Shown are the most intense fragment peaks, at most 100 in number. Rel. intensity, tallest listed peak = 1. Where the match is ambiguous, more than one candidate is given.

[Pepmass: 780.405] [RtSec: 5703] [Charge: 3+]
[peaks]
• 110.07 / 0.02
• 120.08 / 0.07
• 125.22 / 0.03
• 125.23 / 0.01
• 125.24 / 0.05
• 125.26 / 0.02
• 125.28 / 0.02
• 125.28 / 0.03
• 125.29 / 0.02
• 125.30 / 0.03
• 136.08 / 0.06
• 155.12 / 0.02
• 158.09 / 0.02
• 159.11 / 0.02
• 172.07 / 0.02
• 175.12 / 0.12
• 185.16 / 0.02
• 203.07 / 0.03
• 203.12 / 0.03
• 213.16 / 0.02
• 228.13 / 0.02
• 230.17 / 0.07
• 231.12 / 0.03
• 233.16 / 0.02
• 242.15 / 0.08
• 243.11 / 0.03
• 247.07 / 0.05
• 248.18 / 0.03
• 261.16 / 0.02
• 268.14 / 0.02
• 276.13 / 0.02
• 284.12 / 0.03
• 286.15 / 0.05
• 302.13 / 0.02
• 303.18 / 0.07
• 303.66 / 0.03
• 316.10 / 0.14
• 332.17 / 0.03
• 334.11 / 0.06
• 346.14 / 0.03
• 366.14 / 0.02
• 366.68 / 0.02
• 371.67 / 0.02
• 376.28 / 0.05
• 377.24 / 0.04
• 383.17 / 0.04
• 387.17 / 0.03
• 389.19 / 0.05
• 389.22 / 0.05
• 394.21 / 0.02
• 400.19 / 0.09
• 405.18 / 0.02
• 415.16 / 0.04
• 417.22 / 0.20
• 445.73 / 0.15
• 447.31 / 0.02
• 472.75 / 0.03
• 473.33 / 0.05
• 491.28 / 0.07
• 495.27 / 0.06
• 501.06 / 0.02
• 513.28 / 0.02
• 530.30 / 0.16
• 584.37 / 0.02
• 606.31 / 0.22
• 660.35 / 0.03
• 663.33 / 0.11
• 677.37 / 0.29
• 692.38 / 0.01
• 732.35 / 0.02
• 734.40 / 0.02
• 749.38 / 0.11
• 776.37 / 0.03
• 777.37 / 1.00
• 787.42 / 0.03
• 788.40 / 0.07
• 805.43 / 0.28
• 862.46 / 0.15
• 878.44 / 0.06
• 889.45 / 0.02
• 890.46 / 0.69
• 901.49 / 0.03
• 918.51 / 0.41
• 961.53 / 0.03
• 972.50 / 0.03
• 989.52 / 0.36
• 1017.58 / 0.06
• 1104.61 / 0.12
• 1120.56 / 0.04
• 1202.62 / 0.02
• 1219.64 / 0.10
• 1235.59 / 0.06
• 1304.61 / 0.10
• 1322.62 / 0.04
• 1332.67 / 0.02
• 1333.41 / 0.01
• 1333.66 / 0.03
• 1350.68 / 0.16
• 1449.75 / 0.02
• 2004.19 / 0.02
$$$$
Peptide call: (tmt)-FNDGNLVMDSVLQFLNQR - 99%
Chemical formula: C100[13C]4H164N27[15N]O31S
Calculated mass: 2338.1943 Da
Intensity explained: 83%
Bonds covered: 17 of 17
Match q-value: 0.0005
Protein match: Mesoderm specific transcript (mest, A0A8C4ZED6)
Position in protein: 239-256
Taxon: Gadus morhua
Stretches of unproven order: none
Ions assigned: 175.12 y1, 303.18 y2, 417.22 y3, 530.30 y4, 677.37 y5, 805.43 y6, 918.51 y7, 1017.58 y8, 1104.61 y9, 1219.64 y10, 1350.68 y11, 1449.75 y12, 377.24 b1, 491.28 b2, 606.31 b3, 663.33 b4, 777.37 b5, 890.46 b6, 989.52 b7, 1120.56 b8, 1235.59 b9, 1322.62 b10, 158.09 y1-NH3, 286.15 y2-NH3, 400.19 y3-NH3, 513.28 y4-NH3, 660.35 y5-NH3, 788.40 y6-NH3, 901.49 y7-NH3, 1202.62 y10-NH3, 1332.67 y11-H2O, 1333.66 y11-NH3, 972.50 b7-NH3, 1304.61 b10-H2O, 749.38 a5, 862.46 a6, 961.53 a7, 172.07 int(GN), 185.16 int(LV-CO), 203.07 int(DS), 203.12 int(VM-CO), 213.16 int(LV), 228.13 int(NL), 231.12 int(VM), 233.16 int(FL-CO), 242.15 int(LQ), 243.11 int(NQ), 247.07 int(MD), 261.16 int(FL), 276.13 int(QF), 284.12 int(DSV-H2O), 302.13 int(DSV), 316.10 int(MDS-H2O), 334.11 int(MDS), 346.14 int(VMD), 389.22 int(LQF), 120.08 F immonium, 230.17 cleaved tag

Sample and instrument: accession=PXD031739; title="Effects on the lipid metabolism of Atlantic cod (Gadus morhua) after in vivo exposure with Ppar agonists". This one is from Gadus morhua. Recorded for this sample: material: liver. Digestion protease: trypsin. Run on Q Exactive, fragmented with HCD.